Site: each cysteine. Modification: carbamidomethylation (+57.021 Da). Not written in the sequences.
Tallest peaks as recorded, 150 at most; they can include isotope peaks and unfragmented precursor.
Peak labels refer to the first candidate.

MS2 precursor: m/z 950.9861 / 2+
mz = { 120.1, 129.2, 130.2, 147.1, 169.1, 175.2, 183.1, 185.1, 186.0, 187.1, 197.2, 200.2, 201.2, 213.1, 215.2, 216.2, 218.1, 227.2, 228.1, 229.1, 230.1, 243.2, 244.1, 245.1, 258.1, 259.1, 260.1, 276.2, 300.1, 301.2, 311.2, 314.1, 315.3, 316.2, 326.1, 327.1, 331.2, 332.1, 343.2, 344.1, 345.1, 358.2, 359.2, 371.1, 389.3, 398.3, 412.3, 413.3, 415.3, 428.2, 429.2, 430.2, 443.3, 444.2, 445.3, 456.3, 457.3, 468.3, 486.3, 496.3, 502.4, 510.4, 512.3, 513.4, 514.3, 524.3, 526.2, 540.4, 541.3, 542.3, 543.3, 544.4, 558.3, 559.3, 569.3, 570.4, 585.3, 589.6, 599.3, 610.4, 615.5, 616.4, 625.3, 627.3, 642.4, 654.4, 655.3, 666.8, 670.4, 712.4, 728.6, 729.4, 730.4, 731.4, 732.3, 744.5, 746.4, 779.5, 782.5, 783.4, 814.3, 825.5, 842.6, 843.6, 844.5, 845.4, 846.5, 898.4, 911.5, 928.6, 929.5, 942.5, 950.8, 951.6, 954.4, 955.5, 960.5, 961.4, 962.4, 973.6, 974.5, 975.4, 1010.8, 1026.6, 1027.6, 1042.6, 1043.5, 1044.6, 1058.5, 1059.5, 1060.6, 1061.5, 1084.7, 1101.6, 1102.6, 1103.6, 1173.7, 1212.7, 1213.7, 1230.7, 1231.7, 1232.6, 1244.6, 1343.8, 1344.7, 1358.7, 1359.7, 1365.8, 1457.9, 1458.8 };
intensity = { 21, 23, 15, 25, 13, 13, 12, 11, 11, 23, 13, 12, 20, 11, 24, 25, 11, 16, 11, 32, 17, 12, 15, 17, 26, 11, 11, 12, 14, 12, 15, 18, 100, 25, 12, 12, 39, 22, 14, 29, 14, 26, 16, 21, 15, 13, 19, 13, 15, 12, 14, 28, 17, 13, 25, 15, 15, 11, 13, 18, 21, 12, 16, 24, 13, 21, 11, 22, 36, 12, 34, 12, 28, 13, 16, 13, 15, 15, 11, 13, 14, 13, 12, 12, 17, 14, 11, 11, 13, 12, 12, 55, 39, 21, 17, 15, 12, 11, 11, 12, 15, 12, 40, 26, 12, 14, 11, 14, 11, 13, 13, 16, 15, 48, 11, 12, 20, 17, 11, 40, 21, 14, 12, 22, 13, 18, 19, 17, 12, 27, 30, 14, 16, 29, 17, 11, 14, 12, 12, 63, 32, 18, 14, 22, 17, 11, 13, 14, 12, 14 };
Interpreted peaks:
y1-H2O 129.2
y1 147.1
a2 187.1
b2-H2O 197.2
y2-NH3 201.2
b2 215.2
y2 218.1
b3-H2O 311.2
y3 315.3
y4-H2O 412.3
a4 415.3
y4 430.2
b4 443.3
b5-NH3 541.3
b5-NH3 isotope 542.3
y5 543.3
y5 isotope 544.4
b5 558.3
b5 isotope 559.3
y6 642.4
y7-NH3 712.4
y7 729.4
b7-NH3 783.4
y8 842.6
y8 isotope 843.6
y9 973.6
y9 isotope 974.5
b9 1059.5
y10 1101.6
y10 isotope 1102.6
y11-H2O 1212.7
y11 1230.7
y11 isotope 1231.7
y12 1343.8
y12 isotope 1344.7
b12 1358.7
y13 1458.8
Leading candidate: LTNNDIEQMISVLDPAK (confidence 99%)
Modified residues: none | Theoretical neutral mass: 1899.9612 Da | Backbone bonds with an ion: 14 of 16 | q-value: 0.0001 | Neutral mass: 1899.958 Da | Residues whose order the peaks leave open: L1-T2

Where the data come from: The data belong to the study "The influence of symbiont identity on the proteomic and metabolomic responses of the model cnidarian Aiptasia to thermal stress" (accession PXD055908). The sample is from Exaiptasia diaphana. Sample conditions: material: host tissue fraction (symbionts removed). Protein digestion was performed with trypsin. Spectra were recorded on Orbitrap Fusion Lumos using HCD fragmentation. Fragment masses are of low resolution, good to about 0.5 m/z.